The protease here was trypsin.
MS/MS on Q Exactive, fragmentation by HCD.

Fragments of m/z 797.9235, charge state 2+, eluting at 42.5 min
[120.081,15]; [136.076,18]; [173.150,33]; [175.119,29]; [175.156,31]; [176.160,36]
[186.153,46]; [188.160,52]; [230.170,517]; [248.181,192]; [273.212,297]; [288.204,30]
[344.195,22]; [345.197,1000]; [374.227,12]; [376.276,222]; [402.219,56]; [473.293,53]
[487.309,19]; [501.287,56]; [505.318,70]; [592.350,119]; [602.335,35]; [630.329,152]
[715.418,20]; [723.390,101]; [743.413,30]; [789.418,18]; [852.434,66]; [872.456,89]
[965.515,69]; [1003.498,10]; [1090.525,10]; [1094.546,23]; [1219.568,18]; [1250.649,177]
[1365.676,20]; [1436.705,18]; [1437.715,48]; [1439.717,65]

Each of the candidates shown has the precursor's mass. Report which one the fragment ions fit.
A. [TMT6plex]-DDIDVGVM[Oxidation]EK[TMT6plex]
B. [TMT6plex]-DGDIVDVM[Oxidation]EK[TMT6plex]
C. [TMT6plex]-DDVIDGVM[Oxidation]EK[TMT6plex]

(B)

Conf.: near certain, 98%
Peak labels: cleaved tag = 230.17, b1 = 345.20, a2 = 374.23, y1 = 376.28, b2 = 402.22, y2-H2O = 487.31, y2 = 505.32, a4 = 602.34, b4 = 630.33, y6 = 965.52, b8 = 1090.53, b9 = 1219.57, y9 = 1250.65